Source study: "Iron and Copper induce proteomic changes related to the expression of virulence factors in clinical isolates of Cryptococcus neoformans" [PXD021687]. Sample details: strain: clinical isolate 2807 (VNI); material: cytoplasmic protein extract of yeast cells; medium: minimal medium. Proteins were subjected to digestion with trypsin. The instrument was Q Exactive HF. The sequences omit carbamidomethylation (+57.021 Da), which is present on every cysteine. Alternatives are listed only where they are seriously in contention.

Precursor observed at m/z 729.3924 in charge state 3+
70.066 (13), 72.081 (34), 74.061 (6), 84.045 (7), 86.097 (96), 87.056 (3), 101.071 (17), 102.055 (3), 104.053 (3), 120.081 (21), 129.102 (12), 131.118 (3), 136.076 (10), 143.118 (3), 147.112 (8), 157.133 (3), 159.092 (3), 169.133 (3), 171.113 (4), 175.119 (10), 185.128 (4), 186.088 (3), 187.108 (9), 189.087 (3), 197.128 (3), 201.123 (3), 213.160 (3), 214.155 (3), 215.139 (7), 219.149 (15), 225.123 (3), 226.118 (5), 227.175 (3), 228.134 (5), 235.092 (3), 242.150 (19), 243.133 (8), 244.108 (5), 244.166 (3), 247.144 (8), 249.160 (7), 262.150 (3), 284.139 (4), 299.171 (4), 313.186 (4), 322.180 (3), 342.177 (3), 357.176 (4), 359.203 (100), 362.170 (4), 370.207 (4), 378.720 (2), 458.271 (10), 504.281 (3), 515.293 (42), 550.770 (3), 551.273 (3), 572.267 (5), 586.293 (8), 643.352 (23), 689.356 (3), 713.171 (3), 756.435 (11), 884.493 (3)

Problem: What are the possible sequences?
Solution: LENSQGLGAFTALQLQGVPSR, 0.99

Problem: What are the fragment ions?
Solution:
175.119 → y_1
262.150 → y_2
359.203 → y_3
458.271 → y_4
515.293 → y_5
643.352 → y_6
322.180 → y_6 2+
756.435 → y_7
378.720 → y_7 2+
884.493 → y_8
243.133 → b_2
357.176 → b_3
572.267 → b_5
342.177 → y_3-NH3
370.207 → y_7-NH3 2+
225.123 → b_2-H2O
215.139 → a_2
143.118 → int GL-CO
157.133 → int AL-CO
169.133 → int VP-CO
171.113 → int GL
185.128 → int AL
186.088 → int QG
197.128 → int VP
214.155 → int LQ-CO
228.134 → int GLG
242.150 → int LQ
299.171 → int QGL
313.186 → int ALQ
70.066 → immonium P
72.081 → immonium V
74.061 → immonium T
84.045 → immonium E-H2O
86.097 → immonium L/I
87.056 → immonium N
101.071 → immonium Q
102.055 → immonium E
120.081 → immonium F

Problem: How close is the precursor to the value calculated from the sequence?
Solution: A theoretical m/z of 729.3903 puts the error at +2.9 ppm.

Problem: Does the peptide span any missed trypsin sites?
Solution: None.